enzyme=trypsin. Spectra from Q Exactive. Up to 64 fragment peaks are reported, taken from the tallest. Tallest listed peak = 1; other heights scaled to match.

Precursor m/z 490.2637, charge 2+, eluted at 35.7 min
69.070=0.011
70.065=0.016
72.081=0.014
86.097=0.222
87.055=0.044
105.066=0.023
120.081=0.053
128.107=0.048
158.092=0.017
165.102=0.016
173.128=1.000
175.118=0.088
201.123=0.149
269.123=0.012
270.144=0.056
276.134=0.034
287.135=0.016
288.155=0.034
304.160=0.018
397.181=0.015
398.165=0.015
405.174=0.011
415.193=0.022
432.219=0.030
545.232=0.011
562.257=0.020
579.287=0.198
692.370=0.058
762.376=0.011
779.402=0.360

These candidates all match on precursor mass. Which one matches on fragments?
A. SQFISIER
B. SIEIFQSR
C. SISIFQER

SISIFQER, listed as C. Matched fragment ions of the b and y series: 2 for A, 3 for B and 8 for C.

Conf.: 0.99
Fragment ions:
- y1+, 175.118
- y2+, 304.160
- y3+, 432.219
- y4+, 579.287
- y5+, 692.370
- y6+, 779.402
- b2+, 201.123
- b3+, 288.155
- y1-NH3+, 158.092
- y2-NH3+, 287.135
- y3-NH3+, 415.193
- y4-NH3+, 562.257
- y6-NH3+, 762.376
- b3-H2O+, 270.144
- a2+, 173.128
- int(FQ), 276.134
- int(FQE), 405.174
- Imm-L/I, 86.097
- Imm-F, 120.081